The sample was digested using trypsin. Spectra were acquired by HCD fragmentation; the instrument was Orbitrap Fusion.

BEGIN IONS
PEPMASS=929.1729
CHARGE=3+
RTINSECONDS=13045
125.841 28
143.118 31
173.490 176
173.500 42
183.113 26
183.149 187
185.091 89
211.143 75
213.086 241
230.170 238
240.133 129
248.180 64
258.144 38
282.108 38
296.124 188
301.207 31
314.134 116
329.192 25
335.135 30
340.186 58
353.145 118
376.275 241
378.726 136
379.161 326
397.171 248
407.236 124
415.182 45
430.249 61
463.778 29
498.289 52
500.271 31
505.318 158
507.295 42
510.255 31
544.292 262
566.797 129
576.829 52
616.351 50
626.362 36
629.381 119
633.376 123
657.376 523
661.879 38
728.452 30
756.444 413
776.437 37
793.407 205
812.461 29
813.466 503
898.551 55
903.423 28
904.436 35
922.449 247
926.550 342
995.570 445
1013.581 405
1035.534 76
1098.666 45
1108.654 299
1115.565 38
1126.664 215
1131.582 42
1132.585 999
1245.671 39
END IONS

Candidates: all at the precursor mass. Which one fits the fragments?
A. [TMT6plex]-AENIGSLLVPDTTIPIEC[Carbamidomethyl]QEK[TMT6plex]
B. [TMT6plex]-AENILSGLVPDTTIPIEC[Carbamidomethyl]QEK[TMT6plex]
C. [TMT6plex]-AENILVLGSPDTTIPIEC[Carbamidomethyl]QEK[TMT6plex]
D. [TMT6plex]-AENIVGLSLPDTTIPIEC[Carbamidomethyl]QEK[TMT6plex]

The answer is D. Ion matches (b and y): 14 for A, 14 for B, 14 for C and 18 for D.

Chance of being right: 99%
Peak labels:
mz,ion
183.149,internal LP-CO
185.091,internal PD-CO
211.143,internal LP
213.086,internal PD
230.170,intact tag
240.133,internal GLS-H2O
258.144,internal GLS
296.124,internal PDT-H2O
301.207,b(1)
314.134,internal PDT
340.186,internal PIE
376.275,y(1)
415.182,internal PDTT
430.249,b(2)
505.318,y(2)
544.292,b(3)
566.797,y(7)++
616.351,y(3)-NH3
629.381,a(4)
633.376,y(3)
657.376,b(4)
728.452,a(5)
756.444,b(5)
793.407,y(4)
813.466,b(6)
898.551,a(7)
904.436,y(5)-H2O
922.449,y(5)
926.550,b(7)
995.570,b(8)-H2O
1013.581,b(8)
1035.534,y(6)
1098.666,a(9)
1108.654,b(9)-H2O
1115.565,y(7)-NH3
1126.664,b(9)
1132.585,y(7)
1245.671,y(8)